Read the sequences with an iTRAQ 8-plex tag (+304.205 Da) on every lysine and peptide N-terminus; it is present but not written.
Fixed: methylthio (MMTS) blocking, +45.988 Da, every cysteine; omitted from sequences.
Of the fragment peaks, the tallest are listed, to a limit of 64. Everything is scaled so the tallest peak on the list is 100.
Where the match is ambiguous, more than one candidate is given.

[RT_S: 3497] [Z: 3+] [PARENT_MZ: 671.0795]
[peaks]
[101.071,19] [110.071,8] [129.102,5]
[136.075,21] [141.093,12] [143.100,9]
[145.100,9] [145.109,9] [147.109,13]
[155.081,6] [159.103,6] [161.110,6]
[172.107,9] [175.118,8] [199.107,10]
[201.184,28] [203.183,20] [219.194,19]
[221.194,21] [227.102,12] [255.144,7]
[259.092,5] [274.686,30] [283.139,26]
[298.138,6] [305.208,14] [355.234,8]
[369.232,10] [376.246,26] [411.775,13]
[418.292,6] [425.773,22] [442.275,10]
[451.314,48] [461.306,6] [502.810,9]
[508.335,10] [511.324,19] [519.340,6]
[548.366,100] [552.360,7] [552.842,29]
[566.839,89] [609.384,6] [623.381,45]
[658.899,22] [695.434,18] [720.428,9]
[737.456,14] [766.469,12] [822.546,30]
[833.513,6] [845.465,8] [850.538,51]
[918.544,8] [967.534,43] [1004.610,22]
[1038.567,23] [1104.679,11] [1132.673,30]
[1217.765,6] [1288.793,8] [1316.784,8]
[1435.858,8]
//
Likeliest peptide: RLYIPGQLAFPK
Est. probability: 0.99
Modifications: only the fixed ones
Matched intensity: 60%
Backbone bonds with an ion: 9 of 11
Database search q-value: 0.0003
Source protein: peptidylprolyl isomerase (CFC21_109111, A0A9R1MK68)
Position in protein: 191-202
Precursor neutral mass: 2010.217 Da
Order not fixed by the main ion series: L2-Y3, P5-G6
Explained peaks: 101.071 (imm Q), 136.075 (imm Y), 155.081 (int PG), 274.686 (y2(2+)), 283.139 (int PGQ), 305.208 (tag ion), 369.232 (b3(2+)), 425.773 (b4(2+)), 451.314 (y1), 461.306 (b1), 502.810 (b6(2+)), 548.366 (y2), 566.839 (b7(2+)), 623.381 (b8(2+)), 658.899 (b9(2+)), 695.434 (y3), 720.428 (b3-NH3), 737.456 (b3), 766.469 (y4), 822.546 (a4), 833.513 (b4-NH3), 850.538 (b4), 1004.610 (b6), 1104.679 (a7), 1132.673 (b7), 1288.793 (a9), 1316.784 (b9)

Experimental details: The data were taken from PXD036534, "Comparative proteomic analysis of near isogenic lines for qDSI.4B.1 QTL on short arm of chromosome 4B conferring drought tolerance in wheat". Taxonomy: Triticum aestivum. Near-isogenic wheat lines differing at the drought tolerance QTL qDSI.4B.1 on chromosome 4BS (tolerant versus susceptible isolines) were grown under well-watered or drought stress conditions, and flag leaves were sampled 7 days after anthesis. Leaf proteomes were compared by iTRAQ 8-plex labelling to find proteins behind the tolerance, with three biological replicates. Recorded for this sample: strain: near-isogenic line pair qDSI.4B.1-8; material: flag leaf; time: 7 days after anthesis; fraction: 8. For digestion, trypsin was used. Which instrument? Q Exactive HF.